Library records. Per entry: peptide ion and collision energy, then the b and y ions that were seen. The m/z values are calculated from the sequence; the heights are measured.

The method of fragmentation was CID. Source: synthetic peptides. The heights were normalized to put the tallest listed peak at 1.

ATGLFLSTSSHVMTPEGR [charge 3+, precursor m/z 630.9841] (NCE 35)
```text
Masse 230.114 Int. 0.02 [b(3)+]
Masse 232.140 Int. 0.02 [y(2)+]
Masse 280.145 Int. 0.01 [y(5)++]
Masse 343.198 Int. 0.07 [b(4)+]
Masse 458.236 Int. 0.10 [y(4)+]
Masse 463.729 Int. 0.06 [y(8)++]
Masse 490.266 Int. 0.08 [b(5)+]
Masse 507.245 Int. 0.05 [y(9)++]
Masse 550.761 Int. 0.08 [y(10)++]
Masse 551.780 Int. 0.06 [b(11)++]
Masse 559.283 Int. 0.12 [y(5)+]
Masse 601.285 Int. 0.21 [y(11)++]
Masse 603.350 Int. 0.09 [b(6)+]
Masse 644.801 Int. 0.43 [y(12)++]
Masse 666.834 Int. 0.08 [b(13)++]
Masse 690.382 Int. 0.09 [b(7)+]
Masse 701.343 Int. 0.50 [y(13)++]
Masse 717.358 Int. 0.09 [b(14)++]
Masse 765.885 Int. 0.10 [b(15)++]
Masse 774.877 Int. 1.00 [y(14)++]
Masse 789.392 Int. 0.03 [y(7)+]
Masse 791.430 Int. 0.01 [b(8)+]
Masse 831.419 Int. 0.07 [y(15)++]
Masse 859.930 Int. 0.68 [y(16)++]
Masse 910.454 Int. 0.02 [y(17)++]
Masse 1201.621 Int. 0.01 [b(12)+]
```

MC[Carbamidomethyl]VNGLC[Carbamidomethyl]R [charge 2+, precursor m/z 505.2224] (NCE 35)
```text
Masse 175.119 Int. 0.12 [y(1)+]
Masse 292.078 Int. 0.48 [b(2)+]
Masse 335.150 Int. 0.13 [y(2)+]
Masse 359.687 Int. 0.01 [y(6)++]
Masse 391.147 Int. 0.21 [b(3)+]
Masse 439.702 Int. 0.27 [y(7)++]
Masse 448.234 Int. 0.08 [y(3)+]
Masse 562.211 Int. 0.02 [b(5)+]
Masse 619.298 Int. 0.60 [y(5)+]
Masse 675.295 Int. 0.03 [b(6)+]
Masse 718.366 Int. 1.00 [y(6)+]
Masse 835.326 Int. 0.11 [b(7)+]
Masse 878.397 Int. 0.15 [y(7)+]
```

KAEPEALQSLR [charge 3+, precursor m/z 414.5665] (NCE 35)
```text
Masse 175.119 Int. 0.04 [y(1)+]
Masse 252.150 Int. 0.17 [y(4)++]
Masse 278.142 Int. 0.04 [b(5)++]
Masse 288.203 Int. 0.10 [y(2)+]
Masse 308.692 Int. 0.17 [y(5)++]
Masse 313.661 Int. 0.13 [b(6)++]
Masse 329.182 Int. 0.10 [b(3)+]
Masse 344.211 Int. 0.09 [y(6)++]
Masse 370.203 Int. 0.80 [b(7)++]
Masse 375.235 Int. 0.55 [y(3)+]
Masse 408.732 Int. 0.06 [y(7)++]
Masse 426.235 Int. 0.02 [b(4)+]
Masse 434.232 Int. 0.26 [b(8)++]
Masse 457.259 Int. 0.07 [y(8)++]
Masse 477.748 Int. 0.10 [b(9)++]
Masse 503.294 Int. 1.00 [y(4)+]
Masse 534.290 Int. 0.02 [b(10)++]
Masse 555.277 Int. 0.15 [b(5)+]
Masse 557.299 Int. 0.01 [y(10)++]
Masse 616.378 Int. 0.07 [y(5)+]
Masse 626.314 Int. 0.91 [b(6)+]
Masse 687.415 Int. 0.05 [y(6)+]
Masse 739.398 Int. 0.14 [b(7)+]
```

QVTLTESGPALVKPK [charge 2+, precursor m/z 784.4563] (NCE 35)
```text
Masse 228.134 Int. 0.04 [b(2)+]
Masse 244.166 Int. 0.29 [y(2)+]
Masse 329.182 Int. 0.09 [b(3)+]
Masse 372.261 Int. 0.50 [y(3)+]
Masse 405.266 Int. 0.02 [y(8)++]
Masse 442.266 Int. 0.08 [b(4)+]
Masse 448.782 Int. 0.03 [y(9)++]
Masse 471.329 Int. 0.22 [y(4)+]
Masse 513.303 Int. 0.04 [y(10)++]
Masse 543.314 Int. 0.10 [b(5)+]
Masse 563.827 Int. 0.14 [y(11)++]
Masse 584.413 Int. 0.18 [y(5)+]
Masse 620.369 Int. 0.13 [y(12)++]
Masse 655.450 Int. 0.18 [y(6)+]
Masse 662.877 Int. 0.05 [b(13)++]
Masse 670.893 Int. 0.99 [y(13)++]
Masse 672.356 Int. 0.25 [b(6)+]
Masse 711.404 Int. 0.15 [b(14)++]
Masse 720.427 Int. 0.21 [y(14)++]
Masse 752.503 Int. 0.79 [y(7)+]
Masse 759.388 Int. 0.13 [b(7)+]
Masse 809.524 Int. 0.66 [y(8)+]
Masse 816.410 Int. 0.06 [b(8)+]
Masse 896.556 Int. 1.00 [y(9)+]
Masse 984.500 Int. 0.05 [b(10)+]
Masse 1025.599 Int. 0.66 [y(10)+]
Masse 1097.584 Int. 0.14 [b(11)+]
Masse 1126.647 Int. 0.89 [y(11)+]
Masse 1196.652 Int. 0.40 [b(12)+]
Masse 1239.731 Int. 0.24 [y(12)+]
Masse 1324.747 Int. 0.22 [b(13)+]
Masse 1340.778 Int. 0.44 [y(13)+]
Masse 1421.800 Int. 0.03 [b(14)+]
Masse 1439.847 Int. 0.02 [y(14)+]
```

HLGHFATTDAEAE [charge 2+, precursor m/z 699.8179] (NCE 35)
```text
Masse 219.098 Int. 0.03 [y(2)+]
Masse 251.150 Int. 0.02 [b(2)+]
Masse 348.140 Int. 0.01 [y(3)+]
Masse 419.177 Int. 0.02 [y(4)+]
Masse 445.231 Int. 0.03 [b(4)+]
Masse 490.733 Int. 0.12 [b(9)++]
Masse 526.251 Int. 0.21 [b(10)++]
Masse 534.204 Int. 0.02 [y(5)+]
Masse 590.773 Int. 0.86 [b(11)++]
Masse 592.299 Int. 0.08 [b(5)+]
Masse 626.291 Int. 1.00 [b(12)++]
Masse 631.288 Int. 0.01 [y(12)++]
Masse 635.252 Int. 0.08 [y(6)+]
Masse 663.336 Int. 0.13 [b(6)+]
Masse 736.300 Int. 0.03 [y(7)+]
Masse 764.384 Int. 0.06 [b(7)+]
Masse 807.337 Int. 0.02 [y(8)+]
Masse 865.432 Int. 0.05 [b(8)+]
Masse 954.405 Int. 0.01 [y(9)+]
Masse 980.458 Int. 0.10 [b(9)+]
Masse 1051.496 Int. 0.09 [b(10)+]
Masse 1148.485 Int. 0.02 [y(11)+]
Masse 1180.538 Int. 0.12 [b(11)+]
Masse 1251.575 Int. 0.02 [b(12)+]
```

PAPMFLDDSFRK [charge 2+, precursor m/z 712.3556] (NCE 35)
```text
Masse 514.264 Int. 0.02 [y(8)++]
Masse 537.314 Int. 0.07 [y(4)+]
Masse 544.259 Int. 0.02 [b(5)+]
Masse 579.784 Int. 0.01 [y(9)++]
Masse 628.311 Int. 1.00 [y(10)++]
Masse 639.303 Int. 0.04 [b(11)++]
Masse 652.341 Int. 0.10 [y(5)+]
Masse 657.343 Int. 0.03 [b(6)+]
Masse 663.829 Int. 0.08 [y(11)++]
Masse 767.368 Int. 0.05 [y(6)+]
Masse 772.370 Int. 0.05 [b(7)+]
Masse 880.452 Int. 0.06 [y(7)+]
Masse 887.397 Int. 0.04 [b(8)+]
Masse 1027.521 Int. 0.07 [y(8)+]
Masse 1158.561 Int. 0.01 [y(9)+]
Masse 1255.614 Int. 0.05 [y(10)+]
Masse 1277.598 Int. 0.02 [b(11)+]
```

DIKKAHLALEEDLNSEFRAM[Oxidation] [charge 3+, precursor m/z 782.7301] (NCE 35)
```text
Masse 357.213 Int. 0.07 [b(3)+]
Masse 393.191 Int. 0.20 [y(3)+]
Masse 403.748 Int. 0.07 [b(7)++]
Masse 439.266 Int. 0.07 [b(8)++]
Masse 485.308 Int. 0.13 [b(4)+]
Masse 495.808 Int. 0.27 [b(9)++]
Masse 540.260 Int. 0.53 [y(4)+]
Masse 549.748 Int. 0.13 [y(9)++]
Masse 560.330 Int. 0.20 [b(10)++]
Masse 614.269 Int. 0.13 [y(10)++]
Masse 624.851 Int. 0.47 [b(11)++]
Masse 669.302 Int. 0.40 [y(5)+]
Masse 678.790 Int. 0.13 [y(11)++]
Masse 682.364 Int. 0.60 [b(12)++]
Masse 693.404 Int. 0.33 [b(6)+]
Masse 735.332 Int. 0.20 [y(12)++]
Masse 738.906 Int. 1.00 [b(13)++]
Masse 756.334 Int. 0.80 [y(6)+]
Masse 770.851 Int. 0.53 [y(13)++]
Masse 795.928 Int. 0.40 [b(14)++]
Masse 806.488 Int. 0.20 [b(7)+]
Masse 827.393 Int. 0.07 [y(14)++]
Masse 839.444 Int. 0.40 [b(15)++]
Masse 870.377 Int. 0.73 [y(7)+]
Masse 877.525 Int. 0.13 [b(8)+]
Masse 895.923 Int. 0.20 [y(15)++]
Masse 903.965 Int. 0.60 [b(16)++]
Masse 931.441 Int. 0.13 [y(16)++]
Masse 977.499 Int. 0.40 [b(17)++]
Masse 983.461 Int. 0.40 [y(8)+]
Masse 990.609 Int. 0.13 [b(9)+]
Masse 995.489 Int. 0.20 [y(17)++]
Masse 1055.550 Int. 0.47 [b(18)++]
Masse 1059.536 Int. 0.13 [y(18)++]
Masse 1091.069 Int. 0.40 [b(19)++]
Masse 1098.488 Int. 0.33 [y(9)+]
Masse 1119.652 Int. 0.07 [b(10)+]
Masse 1227.531 Int. 0.20 [y(10)+]
Masse 1356.574 Int. 0.07 [y(11)+]
```

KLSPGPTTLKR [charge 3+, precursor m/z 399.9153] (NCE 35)
```text
Masse 175.119 Int. 0.10 [y(1)+]
Masse 242.186 Int. 0.08 [b(2)+]
Masse 259.176 Int. 0.05 [y(4)++]
Masse 303.214 Int. 0.08 [y(2)+]
Masse 329.218 Int. 0.05 [b(3)+]
Masse 358.227 Int. 0.08 [y(6)++]
Masse 386.737 Int. 0.10 [y(7)++]
Masse 416.298 Int. 0.08 [y(3)+]
Masse 426.271 Int. 0.08 [b(4)+]
Masse 435.264 Int. 0.97 [y(8)++]
Masse 478.780 Int. 0.82 [y(9)++]
Masse 483.293 Int. 0.08 [b(5)+]
Masse 517.346 Int. 0.15 [y(4)+]
Masse 535.322 Int. 1.00 [y(10)++]
Masse 618.393 Int. 0.05 [y(5)+]
```

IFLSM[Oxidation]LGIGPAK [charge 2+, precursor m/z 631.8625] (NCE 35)
```text
Masse 261.160 Int. 0.26 [b(2)+]
Masse 315.203 Int. 0.07 [y(3)+]
Masse 328.211 Int. 0.05 [y(7)++]
Masse 372.224 Int. 0.24 [y(4)+]
Masse 374.244 Int. 0.06 [b(3)+]
Masse 445.244 Int. 0.02 [y(9)++]
Masse 461.276 Int. 0.05 [b(4)+]
Masse 485.308 Int. 0.45 [y(5)+]
Masse 501.786 Int. 0.38 [y(10)++]
Masse 542.330 Int. 0.17 [y(6)+]
Masse 575.320 Int. 0.31 [y(11)++]
Masse 608.311 Int. 0.37 [b(5)+]
Masse 655.414 Int. 0.36 [y(7)+]
Masse 721.395 Int. 0.11 [b(6)+]
Masse 778.417 Int. 0.43 [b(7)+]
Masse 802.449 Int. 0.12 [y(8)+]
Masse 889.481 Int. 0.35 [y(9)+]
Masse 891.501 Int. 0.15 [b(8)+]
Masse 948.522 Int. 0.07 [b(9)+]
Masse 1002.565 Int. 1.00 [y(10)+]
Masse 1116.612 Int. 0.05 [b(11)+]
Masse 1149.634 Int. 0.05 [y(11)+]
```

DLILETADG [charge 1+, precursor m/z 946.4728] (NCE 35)
```text
Masse 342.202 Int. 0.05 [b(3)+]
Masse 455.286 Int. 0.07 [b(4)+]
Masse 492.194 Int. 0.07 [y(5)+]
Masse 584.329 Int. 0.28 [b(5)+]
Masse 605.278 Int. 0.16 [y(6)+]
Masse 685.377 Int. 0.34 [b(6)+]
Masse 718.362 Int. 0.12 [y(7)+]
Masse 756.414 Int. 0.84 [b(7)+]
Masse 871.441 Int. 1.00 [b(8)+]
```